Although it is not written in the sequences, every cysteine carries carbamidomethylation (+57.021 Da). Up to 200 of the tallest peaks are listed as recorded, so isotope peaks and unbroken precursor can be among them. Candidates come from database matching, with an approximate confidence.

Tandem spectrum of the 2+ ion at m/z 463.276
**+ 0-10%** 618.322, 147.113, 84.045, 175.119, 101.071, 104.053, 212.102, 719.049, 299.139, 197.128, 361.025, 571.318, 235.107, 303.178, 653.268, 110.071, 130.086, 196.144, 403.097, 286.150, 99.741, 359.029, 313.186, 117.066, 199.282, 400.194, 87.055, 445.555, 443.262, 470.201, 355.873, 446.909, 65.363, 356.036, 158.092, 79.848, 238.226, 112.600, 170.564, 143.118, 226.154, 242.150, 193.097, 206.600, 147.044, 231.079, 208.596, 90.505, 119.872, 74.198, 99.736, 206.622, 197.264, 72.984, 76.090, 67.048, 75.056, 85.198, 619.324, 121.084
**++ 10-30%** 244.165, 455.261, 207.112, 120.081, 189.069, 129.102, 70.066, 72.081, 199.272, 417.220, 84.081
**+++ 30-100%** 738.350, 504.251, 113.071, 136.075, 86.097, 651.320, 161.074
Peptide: QLIQAQPK
Conf.: 90%
Modifications: none
Elemental formula: C41H72N12O12
Matched intensity: 18%
Bond coverage: 5 of 7
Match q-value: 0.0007
Order taken from the database: Q1-L2, A5-Q6
Ion assignments: imm(P) 70.066, imm(Q-NH3) 84.045, imm(K-NH3) 84.081, imm(L/I) 86.097, a1 101.071, y1-H2O 129.102, y1-NH3 130.086, y1 147.113, y2-H2O 226.154, b2 242.150, y2 244.165, y4 443.262, y5 571.318
Probable co-eluting peptide: GMSFSNQR, 2+, precursor 463.71. Ions: y1 175.119, b2 189.069, y2 303.178, y3 417.220, y4 504.251, y5 651.320, y6 738.350

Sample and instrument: Source species: Schistosoma mansoni. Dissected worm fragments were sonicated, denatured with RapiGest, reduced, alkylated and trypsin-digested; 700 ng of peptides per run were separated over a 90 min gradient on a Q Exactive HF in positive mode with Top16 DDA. Proteolysis was carried out with trypsin. Measured on Q Exactive HF.